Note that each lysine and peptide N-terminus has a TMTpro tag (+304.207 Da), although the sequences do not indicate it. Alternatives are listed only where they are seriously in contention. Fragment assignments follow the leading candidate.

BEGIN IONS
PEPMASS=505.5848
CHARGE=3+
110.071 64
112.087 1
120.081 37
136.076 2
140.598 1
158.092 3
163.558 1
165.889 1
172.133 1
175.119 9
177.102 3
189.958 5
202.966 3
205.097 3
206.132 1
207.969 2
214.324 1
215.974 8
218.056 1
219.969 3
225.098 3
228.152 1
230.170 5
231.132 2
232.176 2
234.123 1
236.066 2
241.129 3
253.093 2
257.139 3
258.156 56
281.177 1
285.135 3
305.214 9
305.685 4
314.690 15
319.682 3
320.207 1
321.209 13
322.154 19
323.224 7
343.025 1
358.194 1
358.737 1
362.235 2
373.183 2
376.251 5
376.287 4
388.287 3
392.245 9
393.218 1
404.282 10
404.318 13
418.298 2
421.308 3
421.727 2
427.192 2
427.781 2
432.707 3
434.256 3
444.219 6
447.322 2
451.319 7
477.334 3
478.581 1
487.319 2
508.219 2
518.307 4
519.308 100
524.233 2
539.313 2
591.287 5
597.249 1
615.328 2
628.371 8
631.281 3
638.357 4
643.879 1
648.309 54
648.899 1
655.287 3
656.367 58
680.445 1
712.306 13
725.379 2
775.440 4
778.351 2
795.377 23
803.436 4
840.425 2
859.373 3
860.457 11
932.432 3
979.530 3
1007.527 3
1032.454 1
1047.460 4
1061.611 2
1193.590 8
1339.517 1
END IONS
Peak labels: [(110.071, "Imm-H"), (112.087, "Imm-R-NH3"), (120.081, "Imm-F"), (158.092, "y1-NH3"), (175.119, "y1"), (177.102, "internal FG-CO"), (205.097, "internal FG"), (225.098, "internal DH-CO"), (253.093, "internal DH"), (257.139, "internal HF-CO"), (258.156, "y2-CH4SO"), (285.135, "internal HF"), (305.214, "tag ion"), (319.682, "b3-H2O^2+"), (322.154, "y2"), (373.183, "y3-CH4SO"), (376.287, "a1"), (393.218, "b4-H2O^2+"), (404.282, "b1"), (421.727, "b5-H2O^2+"), (444.219, "y4-CH4SO"), (508.219, "y4"), (519.308, "b2"), (591.287, "y5-CH4SO"), (628.371, "a3"), (638.357, "b3-H2O"), (648.309, "y6-CH4SO"), (655.287, "y5"), (656.367, "b3"), (712.306, "y6"), (775.440, "a4"), (795.377, "y7-CH4SO"), (803.436, "b4"), (859.373, "y7"), (860.457, "b5"), (932.432, "y8-CH4SO"), (979.530, "a6"), (1007.527, "b6"), (1047.460, "y9-CH4SO"), (1193.590, "b8")]
Plausible peptides:
- VDHFGFADM[+15.9949]R [very strong, 99%]
PTMs: oxidation on M9; Calculated mass: 1513.7308 Da; Matched intensity: 75%; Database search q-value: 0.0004; Protein match: Lysosomal Pro-X carboxypeptidase (Prcp, Q7TMR0); Location: 55-64

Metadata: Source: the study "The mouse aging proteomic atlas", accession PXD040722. Sample origin: Mus musculus. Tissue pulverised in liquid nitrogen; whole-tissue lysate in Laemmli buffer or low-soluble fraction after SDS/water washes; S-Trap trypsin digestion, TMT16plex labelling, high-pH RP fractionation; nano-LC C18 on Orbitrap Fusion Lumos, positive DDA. The sample: strain: C57BL/6J; genotype: wild type; mixed in run: ages 6, 15, 24 and 30 months. Protease used: trypsin. These spectra were measured on Orbitrap Fusion Lumos.